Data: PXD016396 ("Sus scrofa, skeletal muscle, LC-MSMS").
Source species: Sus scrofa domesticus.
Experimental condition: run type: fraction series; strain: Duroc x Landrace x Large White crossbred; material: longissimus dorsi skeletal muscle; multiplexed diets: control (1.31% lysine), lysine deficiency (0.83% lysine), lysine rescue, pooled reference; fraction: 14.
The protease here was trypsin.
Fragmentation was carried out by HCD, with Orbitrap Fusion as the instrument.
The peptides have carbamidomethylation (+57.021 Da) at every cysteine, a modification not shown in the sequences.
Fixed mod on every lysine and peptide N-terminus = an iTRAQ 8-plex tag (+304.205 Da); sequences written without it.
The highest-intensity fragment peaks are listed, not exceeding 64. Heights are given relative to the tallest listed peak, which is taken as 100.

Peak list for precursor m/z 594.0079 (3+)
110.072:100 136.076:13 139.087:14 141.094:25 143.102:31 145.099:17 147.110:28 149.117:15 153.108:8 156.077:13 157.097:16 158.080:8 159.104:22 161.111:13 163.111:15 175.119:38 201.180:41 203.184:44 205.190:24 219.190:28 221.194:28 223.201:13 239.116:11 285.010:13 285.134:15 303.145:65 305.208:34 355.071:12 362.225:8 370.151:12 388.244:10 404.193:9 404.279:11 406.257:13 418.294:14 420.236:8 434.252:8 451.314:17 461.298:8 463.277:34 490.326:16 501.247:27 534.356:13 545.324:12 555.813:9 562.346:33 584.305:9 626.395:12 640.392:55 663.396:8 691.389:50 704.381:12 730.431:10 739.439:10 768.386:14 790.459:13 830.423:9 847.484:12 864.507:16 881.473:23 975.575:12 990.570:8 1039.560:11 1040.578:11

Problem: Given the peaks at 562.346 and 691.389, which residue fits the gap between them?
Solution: Here the gap is 129.043, a match for glutamate (E) with its residue mass of 129.043.

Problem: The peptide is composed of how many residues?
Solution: Number of residues: 11.

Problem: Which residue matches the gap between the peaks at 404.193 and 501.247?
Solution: For a gap of 97.054, the match is proline (P), with residue mass 97.053.

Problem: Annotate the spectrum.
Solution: y2 at 303.15, y3 at 404.19, y4 at 501.25, y6 at 990.57, y7++ at 545.32, b1 at 406.26, b2 at 463.28, b3 at 562.35, b4 at 691.39, b5 at 790.46, b6 at 847.48, b7++ at 640.39, b9++ at 739.44, y2-H2O at 285.13, b9-H2O++ at 730.43, a3 at 534.36, a4 at 663.40, imm. H at 110.07

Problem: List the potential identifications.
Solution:
  TGVEVGKPTHF | 99%

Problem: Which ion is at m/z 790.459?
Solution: m/z 790.459 is assigned as b5, that is, the first 5 residues (TGVEV), charge 1+.

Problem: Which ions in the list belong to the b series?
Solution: b1, b2, b3, b4, b5, b6, b7 and b9.

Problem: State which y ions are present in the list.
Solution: y2, y3, y4, y6 and y7.